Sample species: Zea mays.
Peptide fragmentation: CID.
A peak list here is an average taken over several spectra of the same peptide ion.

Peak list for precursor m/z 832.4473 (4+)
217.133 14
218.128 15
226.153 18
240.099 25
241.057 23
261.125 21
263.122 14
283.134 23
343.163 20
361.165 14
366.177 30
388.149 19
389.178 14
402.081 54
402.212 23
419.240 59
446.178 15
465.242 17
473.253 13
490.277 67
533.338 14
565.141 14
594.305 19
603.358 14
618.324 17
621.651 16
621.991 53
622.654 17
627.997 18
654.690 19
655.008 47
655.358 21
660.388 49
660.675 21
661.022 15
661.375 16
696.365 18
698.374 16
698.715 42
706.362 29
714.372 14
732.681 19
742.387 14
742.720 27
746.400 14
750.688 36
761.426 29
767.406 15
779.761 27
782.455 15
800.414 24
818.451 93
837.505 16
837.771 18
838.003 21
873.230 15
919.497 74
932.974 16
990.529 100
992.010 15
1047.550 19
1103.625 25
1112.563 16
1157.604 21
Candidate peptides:
  ITGPVGKEMLMPKDPNATVIMLATGTGIAPFR: fairly high, 90%
Modifications: none | Monoisotopic mass: 3325.7600 Da | Intensity explained: 41% | Backbone bonds with an ion: 13 of 31 | Order not shown by the fragments: I1-E8, M9-M11, P12-V19, P30-R32
Explained peaks:
217.133 14 n/a
218.128 15 n/a
226.153 18 internal PK
240.099 25 n/a
241.057 23 n/a
261.125 21 n/a
263.122 14 n/a
283.134 23 n/a
343.163 20 n/a
361.165 14 n/a
366.177 30 n/a
388.149 19 n/a
389.178 14 n/a
402.081 54 n/a
402.212 23 y3-NH3
419.240 59 y3
446.178 15 n/a
465.242 17 n/a
473.253 13 y4-NH3
490.277 67 y4
533.338 14 n/a
565.141 14 n/a
594.305 19 n/a
603.358 14 y5
618.324 17 n/a
621.651 16 n/a
621.991 53 n/a
622.654 17 n/a
627.997 18 n/a
654.690 19 n/a
655.008 47 n/a
655.358 21 n/a
660.388 49 y6
660.675 21 b19+++
661.022 15 n/a
661.375 16 n/a
696.365 18 n/a
698.374 16 b20+++
698.715 42 n/a
706.362 29 n/a
714.372 14 n/a
732.681 19 n/a
742.387 14 n/a
742.720 27 n/a
746.400 14 n/a
750.688 36 n/a
761.426 29 y7
767.406 15 n/a
779.761 27 b22+++
782.455 15 b8
800.414 24 n/a
818.451 93 y8
837.505 16 n/a
837.771 18 n/a
838.003 21 n/a
873.230 15 n/a
919.497 74 y9
932.974 16 n/a
990.529 100 y10
992.010 15 n/a
1047.550 19 n/a
1103.625 25 y11
1112.563 16 b21++
1157.604 21 b11